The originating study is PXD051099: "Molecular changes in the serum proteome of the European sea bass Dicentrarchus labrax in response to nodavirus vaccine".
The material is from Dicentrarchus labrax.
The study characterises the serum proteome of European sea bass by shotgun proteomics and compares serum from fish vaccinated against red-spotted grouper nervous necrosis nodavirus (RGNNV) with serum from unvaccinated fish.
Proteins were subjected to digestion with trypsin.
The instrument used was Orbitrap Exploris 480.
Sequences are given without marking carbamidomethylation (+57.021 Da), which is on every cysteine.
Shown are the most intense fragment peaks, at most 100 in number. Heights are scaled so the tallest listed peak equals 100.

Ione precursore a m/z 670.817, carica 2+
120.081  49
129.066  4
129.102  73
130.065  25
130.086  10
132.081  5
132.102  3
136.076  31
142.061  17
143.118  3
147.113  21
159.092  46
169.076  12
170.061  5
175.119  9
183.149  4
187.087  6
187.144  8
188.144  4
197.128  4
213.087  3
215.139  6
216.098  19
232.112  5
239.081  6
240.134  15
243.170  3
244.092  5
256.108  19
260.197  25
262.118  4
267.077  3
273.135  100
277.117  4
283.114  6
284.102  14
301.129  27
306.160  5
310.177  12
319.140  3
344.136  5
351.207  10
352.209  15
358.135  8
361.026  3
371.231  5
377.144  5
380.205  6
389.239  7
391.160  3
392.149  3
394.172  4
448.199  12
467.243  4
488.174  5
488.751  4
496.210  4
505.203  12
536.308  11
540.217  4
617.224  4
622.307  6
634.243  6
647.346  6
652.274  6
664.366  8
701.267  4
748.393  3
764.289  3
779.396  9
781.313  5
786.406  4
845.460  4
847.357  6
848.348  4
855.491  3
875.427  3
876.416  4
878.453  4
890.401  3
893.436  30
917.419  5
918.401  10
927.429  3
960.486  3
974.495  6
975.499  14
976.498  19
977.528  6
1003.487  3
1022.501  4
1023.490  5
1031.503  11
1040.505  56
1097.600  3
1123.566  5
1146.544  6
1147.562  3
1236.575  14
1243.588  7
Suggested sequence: NWFNDQFEKL, 99%
PTMs: none; Elemental formula: C63H85N15O18; Theoretical neutral mass: 1339.6197 Da; Protein: Apolipoprotein C-I (apoc1, A0A8P4K6A5); Position in protein: 65-74; Observed mass: 1339.619 Da; Specificity: one end was not made by the enzyme; Order taken from the database: N1-W2
Annotated peaks: y1 (132.102), y2 (260.197), y3 (389.239), y4 (536.308), y5 (664.366), y6 (779.396), y7 (893.436), y8 (1040.505), b2 (301.129), b3 (448.199), y2-NH3 (243.170), y3-H2O (371.231), y5-NH3 (647.346), y7-H2O (875.427), y7-NH3 (876.416), y8-H2O (1022.501), b2-NH3 (284.102), a2 (273.135), DQ-CO internal (216.098), DQ internal (244.092), FN internal (262.118), FE internal (277.117), NDQ internal (358.135), FND internal (377.144), DQF internal (391.160), FNDQ internal (505.203), imm F (120.081), imm W (159.092)